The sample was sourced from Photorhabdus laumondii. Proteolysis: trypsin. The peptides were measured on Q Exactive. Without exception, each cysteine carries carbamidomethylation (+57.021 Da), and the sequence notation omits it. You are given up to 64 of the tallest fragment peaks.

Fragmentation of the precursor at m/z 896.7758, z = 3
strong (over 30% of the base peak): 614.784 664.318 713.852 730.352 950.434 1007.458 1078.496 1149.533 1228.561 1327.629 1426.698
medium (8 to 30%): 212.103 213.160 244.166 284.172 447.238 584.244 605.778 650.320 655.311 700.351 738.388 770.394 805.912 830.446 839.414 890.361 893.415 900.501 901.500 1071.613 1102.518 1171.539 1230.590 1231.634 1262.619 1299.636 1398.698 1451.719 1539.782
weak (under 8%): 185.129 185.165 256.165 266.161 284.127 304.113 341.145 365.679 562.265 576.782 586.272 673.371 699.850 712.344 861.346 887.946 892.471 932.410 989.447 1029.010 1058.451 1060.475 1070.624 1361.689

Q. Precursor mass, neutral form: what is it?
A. With 1.00728 as the proton mass, (m/z − 1.00728) × 3 = 2687.306 Da.

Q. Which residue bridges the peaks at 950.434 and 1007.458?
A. Gap 57.024: glycine (G), residue mass 57.021.

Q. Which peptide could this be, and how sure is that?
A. TSDWDERPALGVVLAAGGYPADYHK (almost certain)

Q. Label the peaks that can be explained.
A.
- 284.172: y2
- 447.238: y3
- 562.265: y4
- 730.352: y6
- 365.679: y6(2+)
- 893.415: y7
- 950.434: y8
- 1007.458: y9
- 1078.496: y10
- 1149.533: y11
- 1262.619: y12
- 1361.689: y13
- 304.113: b3
- 890.361: b7
- 1058.451: b9
- 1171.539: b10
- 586.272: b10(2+)
- 1228.561: b11
- 614.784: b11(2+)
- 1327.629: b12
- 664.318: b12(2+)
- 1426.698: b13
- 713.852: b13(2+)
- 1539.782: b14
- 770.394: b14(2+)
- 805.912: b15(2+)
- 266.161: y2-H2O
- 712.344: y6-H2O
- 989.447: y9-H2O
- 605.778: b11-H2O(2+)
- 655.311: b12-H2O(2+)
- 1299.636: a12
- 1398.698: a13
- 185.129: int(AL)
- 185.165: int(VL-CO)
- 213.160: int(VL)
- 256.165: int(GVV)
- 284.127: int(PAD)
- 584.244: int(PADYH)

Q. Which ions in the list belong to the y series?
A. y2, y3, y4, y6, y7, y8, y9, y10, y11, y12 and y13.

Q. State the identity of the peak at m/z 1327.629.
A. You are looking at b12 at m/z 1327.629, which corresponds to the first 12 residues (TSDWDERPALGV), charge 1+.